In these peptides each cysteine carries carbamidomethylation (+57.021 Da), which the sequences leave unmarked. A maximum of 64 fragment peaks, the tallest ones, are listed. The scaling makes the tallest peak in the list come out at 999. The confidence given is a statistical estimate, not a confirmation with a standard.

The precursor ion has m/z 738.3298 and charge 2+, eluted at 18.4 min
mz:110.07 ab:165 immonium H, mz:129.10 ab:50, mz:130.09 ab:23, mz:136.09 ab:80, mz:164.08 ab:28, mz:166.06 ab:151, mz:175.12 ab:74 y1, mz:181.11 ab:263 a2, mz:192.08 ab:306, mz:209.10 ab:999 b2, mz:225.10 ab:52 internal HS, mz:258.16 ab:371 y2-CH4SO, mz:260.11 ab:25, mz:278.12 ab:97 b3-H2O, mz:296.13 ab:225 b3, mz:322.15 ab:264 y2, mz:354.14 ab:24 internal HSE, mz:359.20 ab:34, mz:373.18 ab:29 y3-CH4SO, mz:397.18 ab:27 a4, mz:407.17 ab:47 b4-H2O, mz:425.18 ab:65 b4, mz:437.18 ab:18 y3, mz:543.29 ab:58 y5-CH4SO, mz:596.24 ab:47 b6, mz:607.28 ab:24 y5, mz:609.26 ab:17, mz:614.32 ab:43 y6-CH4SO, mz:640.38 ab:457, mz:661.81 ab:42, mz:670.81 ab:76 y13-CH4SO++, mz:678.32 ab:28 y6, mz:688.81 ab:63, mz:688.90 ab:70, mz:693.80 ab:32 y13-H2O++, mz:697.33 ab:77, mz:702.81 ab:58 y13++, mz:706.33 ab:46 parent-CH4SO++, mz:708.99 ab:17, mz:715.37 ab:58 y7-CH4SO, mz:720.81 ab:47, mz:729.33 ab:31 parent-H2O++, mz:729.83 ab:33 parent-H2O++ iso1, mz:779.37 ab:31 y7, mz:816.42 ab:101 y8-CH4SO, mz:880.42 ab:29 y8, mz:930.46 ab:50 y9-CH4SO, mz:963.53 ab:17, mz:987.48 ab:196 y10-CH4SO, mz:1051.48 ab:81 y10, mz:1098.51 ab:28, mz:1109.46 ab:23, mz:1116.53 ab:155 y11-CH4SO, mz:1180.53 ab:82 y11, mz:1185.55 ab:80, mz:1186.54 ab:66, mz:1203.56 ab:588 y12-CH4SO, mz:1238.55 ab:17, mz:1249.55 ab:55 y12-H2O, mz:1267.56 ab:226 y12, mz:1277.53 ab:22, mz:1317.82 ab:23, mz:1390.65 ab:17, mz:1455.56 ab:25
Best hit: AHSEGNTTAGLDM(ox)R
Posterior probability: 0.99
Mods: oxidation on M13; Molecular formula: C57H94N20O24S; Calculated monoisotopic mass: 1474.6471 Da; Mass error: -1.4 ppm; Intensity explained: 73%; Bonds covered: 11 of 13; Protein match: T-complex protein 1 subunit beta (CCT2, P78371); Residues: 468-481; Residues whose order the peaks leave open: G5-N6, G10-L11

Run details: The sample was prepared from Homo sapiens. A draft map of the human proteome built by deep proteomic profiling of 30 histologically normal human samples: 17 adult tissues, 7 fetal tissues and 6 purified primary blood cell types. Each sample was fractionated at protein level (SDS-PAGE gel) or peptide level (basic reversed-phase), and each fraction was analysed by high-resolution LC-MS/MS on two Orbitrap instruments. Experimental condition: clinical group: histologically normal; time: adult; material: frontal cortex; extract: basic reversed-phase peptide fractionation; method: basic reversed-phase fractionation, LTQ Orbitrap Elite; fraction: 08. Fragmented by HCD.